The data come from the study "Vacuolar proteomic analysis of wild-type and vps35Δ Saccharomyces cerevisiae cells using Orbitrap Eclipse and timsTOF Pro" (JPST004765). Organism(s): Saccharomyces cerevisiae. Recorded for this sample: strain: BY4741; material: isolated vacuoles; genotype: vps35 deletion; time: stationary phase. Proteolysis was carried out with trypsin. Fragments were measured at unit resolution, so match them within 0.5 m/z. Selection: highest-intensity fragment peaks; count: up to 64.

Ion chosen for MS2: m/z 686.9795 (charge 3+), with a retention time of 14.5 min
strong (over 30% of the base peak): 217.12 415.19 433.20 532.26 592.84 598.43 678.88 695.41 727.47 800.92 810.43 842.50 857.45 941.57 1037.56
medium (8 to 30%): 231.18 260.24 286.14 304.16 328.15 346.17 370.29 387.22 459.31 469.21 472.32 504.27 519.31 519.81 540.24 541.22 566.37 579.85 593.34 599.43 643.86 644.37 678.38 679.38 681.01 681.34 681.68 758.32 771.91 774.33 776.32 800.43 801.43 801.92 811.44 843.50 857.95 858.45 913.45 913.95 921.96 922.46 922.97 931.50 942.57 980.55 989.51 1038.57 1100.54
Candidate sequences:
#1 DTENGGEATFGGIDESK(+57.02)FK (more likely than not, 65%)
#2 DTENGGEATFGGIDESKFK(+57.02) (less likely, 5%)
Too few site-determining ions to place the modification firmly.
Neutral mass: 2057.917 Da
Matched peaks (best match): 217.12 is b2, 328.15 is b3-H2O, 346.17 is b3, 519.31 is y9²⁺, 540.24 is b11²⁺, 566.37 is y4, 592.84 is y10²⁺, 678.38 is y5-NH3, 678.88 is y12²⁺, 681.34 is parent-H2O³⁺, 695.41 is y5, 771.91 is y14²⁺, 774.33 is b8, 800.43 is y15²⁺, 810.43 is y6, 811.44 is y6 isotope, 857.45 is y16²⁺, 921.96 is y17²⁺, 980.55 is y8, 1037.56 is y9, 1038.57 is y9 isotope